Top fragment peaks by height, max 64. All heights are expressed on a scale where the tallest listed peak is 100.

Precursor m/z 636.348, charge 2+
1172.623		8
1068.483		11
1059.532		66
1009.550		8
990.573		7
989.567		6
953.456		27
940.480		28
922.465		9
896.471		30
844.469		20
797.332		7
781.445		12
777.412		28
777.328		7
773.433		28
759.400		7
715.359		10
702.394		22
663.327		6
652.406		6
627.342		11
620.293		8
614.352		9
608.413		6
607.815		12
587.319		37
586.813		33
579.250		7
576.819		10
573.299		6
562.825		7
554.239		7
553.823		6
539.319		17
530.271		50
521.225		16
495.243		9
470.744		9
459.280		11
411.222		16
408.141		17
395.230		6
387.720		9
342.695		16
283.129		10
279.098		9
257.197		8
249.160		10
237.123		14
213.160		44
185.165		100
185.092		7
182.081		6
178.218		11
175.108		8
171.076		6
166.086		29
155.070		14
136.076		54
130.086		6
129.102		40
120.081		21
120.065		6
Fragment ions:
y1	120.065
imm. Y	136.076
a2	185.165
b2	213.160
internal KK	257.197
internal YD	279.098
y2	283.129
internal YDE	408.141
y3	411.222
internal LYDE	521.225
y8^2	530.271
y4	539.319
b9^2	576.819
y9^2	586.813
y9^2+i	587.319
b5	620.293
precursor-H2O^2	627.342
y5	652.406
b6-H2O	715.359
y6	781.445
y7	896.471
b8	989.567
b8+i	990.573
y8	1059.532
y9	1172.623
Proposed sequence: VLYDEIKKYT
Estimated probability: 99%
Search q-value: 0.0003
Protein match: ADP/ATP translocase 2 (SLC25A5, P05141)
Protein positions: 289-298
Organism: Homo sapiens
Neutral mass: 1270.681 Da

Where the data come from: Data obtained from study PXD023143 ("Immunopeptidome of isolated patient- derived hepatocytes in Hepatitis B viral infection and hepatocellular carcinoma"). The sample comes from Homo sapiens. No digest: the peptides were measured without adding a protease. Fragmentation: HCD; instrument: Orbitrap Fusion Lumos.